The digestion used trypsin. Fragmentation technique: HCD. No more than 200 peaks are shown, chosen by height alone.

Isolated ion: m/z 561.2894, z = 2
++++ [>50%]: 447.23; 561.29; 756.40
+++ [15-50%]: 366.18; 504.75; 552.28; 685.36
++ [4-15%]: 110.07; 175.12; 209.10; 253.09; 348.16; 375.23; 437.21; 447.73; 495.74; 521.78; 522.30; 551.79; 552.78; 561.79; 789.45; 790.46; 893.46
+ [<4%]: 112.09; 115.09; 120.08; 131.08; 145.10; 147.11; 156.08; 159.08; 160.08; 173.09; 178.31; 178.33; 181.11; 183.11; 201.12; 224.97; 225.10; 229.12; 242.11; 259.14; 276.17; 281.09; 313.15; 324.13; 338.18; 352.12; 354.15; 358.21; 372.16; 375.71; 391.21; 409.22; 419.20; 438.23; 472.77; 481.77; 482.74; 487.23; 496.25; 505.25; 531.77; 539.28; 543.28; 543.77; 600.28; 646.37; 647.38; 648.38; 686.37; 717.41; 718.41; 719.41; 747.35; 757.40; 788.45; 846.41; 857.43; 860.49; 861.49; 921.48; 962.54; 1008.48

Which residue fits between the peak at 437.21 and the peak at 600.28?
That is a gap of 163.07, so it matches tyrosine (Y) (residue mass 163.06).

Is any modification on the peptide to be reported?
No, nothing to report.

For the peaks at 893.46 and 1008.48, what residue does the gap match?
The gap amounts to 115.02; the matching residue is aspartate (D) at residue mass 115.03.

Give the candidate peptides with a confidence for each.
LDHAYFVTR
Est. probability: 99%

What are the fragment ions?
561.29  p++
447.23  y7++
756.40  y6
685.36  y5
552.28  p-H2O++
366.18  b3
504.75  y8++
110.07  imm(H)
522.30  y4
561.79  p++ isotope
437.21  b4
893.46  y7
209.10  internal-HA
447.73  y7++ isotope
348.16  b3-H2O
552.78  p-H2O++ isotope
175.12  y1
253.09  internal-DH
375.23  y3
495.74  y8-H2O++
757.40  y6 isotope
600.28  b5
409.22  a4
419.20  b4-H2O
1008.48  y8
686.37  y5 isotope
505.25  y8++ isotope
324.13  internal-DHA
201.12  a2
747.35  b6
276.17  y2
229.12  b2
259.14  y2-NH3
438.23  y7-H2O++
181.11  internal-HA-CO
846.41  b7
358.21  y3-NH3
225.10  internal-DH-CO
372.16  internal-HAY
338.18  a3
120.08  imm(F)
112.09  imm(R-NH3)